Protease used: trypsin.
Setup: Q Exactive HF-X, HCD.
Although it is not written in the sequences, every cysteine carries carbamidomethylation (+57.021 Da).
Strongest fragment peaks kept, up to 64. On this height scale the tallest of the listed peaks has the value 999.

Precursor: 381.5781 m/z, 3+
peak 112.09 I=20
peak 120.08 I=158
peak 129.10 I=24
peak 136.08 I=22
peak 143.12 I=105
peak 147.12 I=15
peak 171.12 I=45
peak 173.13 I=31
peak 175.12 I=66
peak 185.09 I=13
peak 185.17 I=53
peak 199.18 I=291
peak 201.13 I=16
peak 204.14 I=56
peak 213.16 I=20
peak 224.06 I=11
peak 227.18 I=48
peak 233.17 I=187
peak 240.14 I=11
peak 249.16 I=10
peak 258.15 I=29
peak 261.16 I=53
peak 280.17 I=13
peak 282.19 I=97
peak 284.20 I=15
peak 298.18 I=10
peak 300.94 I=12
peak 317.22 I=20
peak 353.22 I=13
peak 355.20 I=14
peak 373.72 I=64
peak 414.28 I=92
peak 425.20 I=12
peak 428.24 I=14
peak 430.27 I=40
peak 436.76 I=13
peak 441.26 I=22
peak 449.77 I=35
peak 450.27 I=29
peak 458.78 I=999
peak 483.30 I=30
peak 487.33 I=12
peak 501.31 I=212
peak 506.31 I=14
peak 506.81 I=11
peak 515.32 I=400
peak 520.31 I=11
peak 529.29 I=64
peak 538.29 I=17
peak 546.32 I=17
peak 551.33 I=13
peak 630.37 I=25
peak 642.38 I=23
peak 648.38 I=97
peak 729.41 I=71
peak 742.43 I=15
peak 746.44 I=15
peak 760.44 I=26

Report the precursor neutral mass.
1141.712 Da = 3 × (m/z − 1.00728).

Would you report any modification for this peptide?
None.

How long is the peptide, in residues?
Residue count: 10.

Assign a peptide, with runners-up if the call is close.
LLGLSITNRR, 99%

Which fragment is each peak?
y8 2+ 458.78; y9 2+ 515.32; a2 199.18; LG-CO internal 143.12; y6-NH3 729.41; y1 175.12; y6 2+ 373.72; y4-NH3 529.29; b2 227.18; LG internal 171.12; y7 2+ 430.27; y8-H2O 2+ 449.77; LS-CO internal 173.13; y8-NH3 2+ 450.27; GLS internal 258.15; y5-NH3 642.38; R-NH3 immonium 112.09; y4 546.32; LS internal 201.13; b3 284.20; y6 746.44; y3-NH3 428.24; y9-H2O 2+ 506.31; GLS-H2O internal 240.14; y9-NH3 2+ 506.81